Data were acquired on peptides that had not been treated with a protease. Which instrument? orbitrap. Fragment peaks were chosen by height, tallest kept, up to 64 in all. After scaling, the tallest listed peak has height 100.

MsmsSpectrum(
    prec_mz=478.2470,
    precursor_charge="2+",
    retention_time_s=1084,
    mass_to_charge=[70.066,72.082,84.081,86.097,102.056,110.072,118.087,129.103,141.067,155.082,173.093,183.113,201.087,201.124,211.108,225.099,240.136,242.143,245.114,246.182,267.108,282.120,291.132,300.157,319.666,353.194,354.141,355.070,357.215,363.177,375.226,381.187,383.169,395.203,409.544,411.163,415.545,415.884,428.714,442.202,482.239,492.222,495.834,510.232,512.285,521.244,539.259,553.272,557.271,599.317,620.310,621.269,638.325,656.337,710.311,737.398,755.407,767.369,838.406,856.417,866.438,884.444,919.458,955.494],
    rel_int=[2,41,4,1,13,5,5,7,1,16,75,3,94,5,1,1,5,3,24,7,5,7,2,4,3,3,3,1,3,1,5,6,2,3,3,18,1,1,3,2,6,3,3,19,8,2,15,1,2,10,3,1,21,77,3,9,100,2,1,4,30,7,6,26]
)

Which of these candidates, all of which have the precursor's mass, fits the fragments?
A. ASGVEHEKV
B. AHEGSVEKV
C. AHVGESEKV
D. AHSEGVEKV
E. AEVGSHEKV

E, sequence AEVGSHEKV. Matched b and y fragment ions: 8 for A, 7 for B, 7 for C, 7 for D and 12 for E.

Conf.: 0.99
Identified fragments:
72.082  immonium V
84.081  immonium K-NH3
102.056  immonium E
110.072  immonium H
118.087  y1
173.093  a2
201.087  b2
225.099  int(SH)
246.182  y2
267.108  int(HE)
282.120  int(GSH)
300.157  b3
319.666  y6-H2O^2
354.141  int(SHE)
357.215  y3-H2O
375.226  y3
381.187  int(VGSH)
395.203  int(HEK)
411.163  int(GSHE)
482.239  int(SHEK)
512.285  y4
599.317  y5
638.325  y6-H2O
656.337  y6
710.311  b7
737.398  y7-H2O
755.407  y7
838.406  b8
866.438  y8-H2O
884.444  y8
955.494  prec